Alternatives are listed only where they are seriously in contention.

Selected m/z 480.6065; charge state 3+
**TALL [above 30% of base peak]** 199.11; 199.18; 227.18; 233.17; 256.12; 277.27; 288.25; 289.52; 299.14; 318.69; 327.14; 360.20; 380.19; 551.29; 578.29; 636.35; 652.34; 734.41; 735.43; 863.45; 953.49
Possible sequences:
#1 ILLFTTDGPHGLR (90%)
Formula: C66H106N18O18 | Monoisotopic mass: 1438.7932 Da | Matched intensity: 30% | Backbone bonds with an ion: 3 of 12 | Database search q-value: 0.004 | Protein: Beta-galactosidase-1-like protein (Glb1l, Q8VC60) | Location: 209-221 | Protein's organism: Mus musculus | Neutral mass: 1438.798 Da | Residues the ladder does not order: L3-F4, T5-D7, G8-R13
Ions assigned:
* 199.18 = a2
* 227.18 = b2
* 318.69 = y6++
* 636.35 = y6
* 953.49 = y9

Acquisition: Source species: Mus musculus. Digest: trypsin. The peptide ions were fragmented by HCD; the mass spectrometer was Orbitrap Exploris 480.